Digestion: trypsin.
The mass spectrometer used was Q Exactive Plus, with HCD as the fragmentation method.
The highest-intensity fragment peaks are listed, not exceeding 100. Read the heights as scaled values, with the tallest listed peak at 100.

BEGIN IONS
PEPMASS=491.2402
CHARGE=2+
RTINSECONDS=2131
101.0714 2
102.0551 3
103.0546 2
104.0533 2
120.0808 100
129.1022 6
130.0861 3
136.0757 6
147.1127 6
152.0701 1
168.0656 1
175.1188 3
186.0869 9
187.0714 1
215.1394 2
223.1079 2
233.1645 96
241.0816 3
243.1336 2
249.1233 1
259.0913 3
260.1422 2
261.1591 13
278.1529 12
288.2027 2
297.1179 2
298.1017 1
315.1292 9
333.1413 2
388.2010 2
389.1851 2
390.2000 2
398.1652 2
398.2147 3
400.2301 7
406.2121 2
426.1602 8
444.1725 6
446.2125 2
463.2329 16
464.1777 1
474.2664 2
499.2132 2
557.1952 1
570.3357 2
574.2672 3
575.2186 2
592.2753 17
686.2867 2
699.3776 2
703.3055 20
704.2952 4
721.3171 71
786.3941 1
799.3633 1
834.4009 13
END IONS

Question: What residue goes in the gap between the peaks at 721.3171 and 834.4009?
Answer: They sit 113.0838 apart, and that matches leucine or isoleucine (L/I) (residue mass 113.0841).

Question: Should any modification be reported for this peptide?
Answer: None to report.

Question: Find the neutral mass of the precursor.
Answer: 980.466 Da, calculated as (m/z − 1.00728) × 2.

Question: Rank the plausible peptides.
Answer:
1. FIEEGQMK | 99%

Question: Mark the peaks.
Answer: y(1)+ (147.1127); y(2)+ (278.1529); y(3)+ (406.2121); y(4)+ (463.2329); y(5)+ (592.2753); y(6)+ (721.3171); y(7)+ (834.4009); b(2)+ (261.1591); b(3)+ (390.2000); y(1)-H2O+ (129.1022); y(1)-NH3+ (130.0861); y(2)-H2O+ (260.1422); y(3)-H2O+ (388.2010); y(3)-NH3+ (389.1851); y(5)-H2O+ (574.2672); y(6)-H2O+ (703.3055); y(6)-NH3+ (704.2952); a(2)+ (233.1645); internal GQ (186.0869); internal EG (187.0714); internal IE-CO (215.1394); internal EE-H2O (241.0816); internal IE (243.1336); internal EE (259.0913); internal EGQ-H2O (297.1179); internal EGQ (315.1292); internal EEGQ (444.1725); immonium Q (101.0714); immonium E (102.0551); immonium M (104.0533); immonium F (120.0808)

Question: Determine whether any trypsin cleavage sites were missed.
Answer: None.

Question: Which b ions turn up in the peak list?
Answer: b2 and b3.

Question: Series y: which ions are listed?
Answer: y1, y2, y3, y4, y5, y6 and y7.